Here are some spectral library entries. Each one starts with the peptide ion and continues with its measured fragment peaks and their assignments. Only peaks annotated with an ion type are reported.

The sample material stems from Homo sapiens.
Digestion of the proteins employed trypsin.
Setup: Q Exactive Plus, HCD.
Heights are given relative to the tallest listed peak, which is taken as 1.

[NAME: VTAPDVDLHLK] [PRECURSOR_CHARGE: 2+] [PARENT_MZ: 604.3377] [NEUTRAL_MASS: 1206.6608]
Ion m/z | int | assignment
:--- | :--- | :---
110.072 | 0.29 | imm H
129.102 | 0.32 | y1-18
130.086 | 0.12 | y1-17
141.102 | 0.13 | AP-28 internal
145.097 | 0.10 | TA-28 internal
147.113 | 0.23 | y1
169.097 | 0.10 | AP internal
173.092 | 0.09 | TA internal
173.128 | 0.32 | a2
183.113 | 1.00 | b2-18
185.092 | 0.13 | PD-28 internal
201.123 | 0.29 | b2
213.086 | 0.23 | PD internal
244.165 | 0.08 | a3
251.150 | 0.14 | LH internal
254.150 | 0.28 | b3-18
260.196 | 0.12 | y2
397.254 | 0.17 | y3
468.761 | 0.88 | y8(2+)
510.339 | 0.18 | y4
625.363 | 0.21 | y5
677.323 | 0.18 | PDVDLH internal
724.436 | 0.21 | y6
839.462 | 0.37 | y7
936.517 | 0.65 | y8
1007.550 | 0.24 | y9
END
Match confidence: 99%